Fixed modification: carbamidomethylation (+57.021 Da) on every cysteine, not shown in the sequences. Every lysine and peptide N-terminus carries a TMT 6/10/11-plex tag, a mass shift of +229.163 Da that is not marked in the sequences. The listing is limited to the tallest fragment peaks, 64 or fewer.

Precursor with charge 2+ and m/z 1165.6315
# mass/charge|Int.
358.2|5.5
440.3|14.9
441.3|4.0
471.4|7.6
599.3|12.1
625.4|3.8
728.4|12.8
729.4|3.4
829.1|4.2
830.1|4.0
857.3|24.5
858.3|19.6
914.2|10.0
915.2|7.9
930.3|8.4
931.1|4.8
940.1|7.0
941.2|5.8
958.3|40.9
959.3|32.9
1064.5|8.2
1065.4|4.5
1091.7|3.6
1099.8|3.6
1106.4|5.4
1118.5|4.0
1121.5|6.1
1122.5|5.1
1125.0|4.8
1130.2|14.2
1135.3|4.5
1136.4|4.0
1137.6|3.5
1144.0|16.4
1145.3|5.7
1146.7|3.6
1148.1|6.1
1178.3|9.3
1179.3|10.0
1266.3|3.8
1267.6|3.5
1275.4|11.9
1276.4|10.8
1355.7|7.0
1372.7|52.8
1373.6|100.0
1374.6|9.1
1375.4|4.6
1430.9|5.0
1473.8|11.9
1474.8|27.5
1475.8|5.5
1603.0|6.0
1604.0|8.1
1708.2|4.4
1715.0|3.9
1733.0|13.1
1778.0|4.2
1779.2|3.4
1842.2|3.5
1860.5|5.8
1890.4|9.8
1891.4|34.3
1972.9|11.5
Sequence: QLQEETPPGGPLTEALPPAR
Match probability: 0.99
Modified residues: only the fixed ones
Monoisotopic mass: 2329.2481 Da
Intensity explained: 39%
Cleavages seen: 11 of 19
Observed mass: 2329.248 Da
Identified fragments: 358.2 -> b1; 440.3 -> y4; 441.3 -> y4 iso1; 471.4 -> b2; 599.3 -> b3; 728.4 -> b4; 729.4 -> b4 iso1; 857.3 -> b5; 930.3 -> a6 or y18++; 958.3 -> b6; 1064.5 -> y10; 1065.4 -> y10 iso1; 1121.5 -> y11; 1122.5 -> y11 iso1; 1275.4 -> y13; 1276.4 -> y13 iso1; 1355.7 -> y14-NH3; 1372.7 -> y14; 1473.8 -> y15; 1603.0 -> y16; 1778.0 -> b15; 1779.2 -> b15 iso1; 1972.9 -> y19

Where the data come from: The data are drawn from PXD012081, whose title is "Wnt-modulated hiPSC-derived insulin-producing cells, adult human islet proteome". The sample material stems from Homo sapiens. The sample: run type: fraction series; material: hiPSC-derived pancreatic endocrine cells and adult pancreatic islets (mixed in TMT pool); extract: basic pH reversed-phase peptide fraction. Cleaved with trypsin. The spectra come from Orbitrap Fusion, and fragmentation was by CID. Fragment m/z values are accurate only to about 0.5.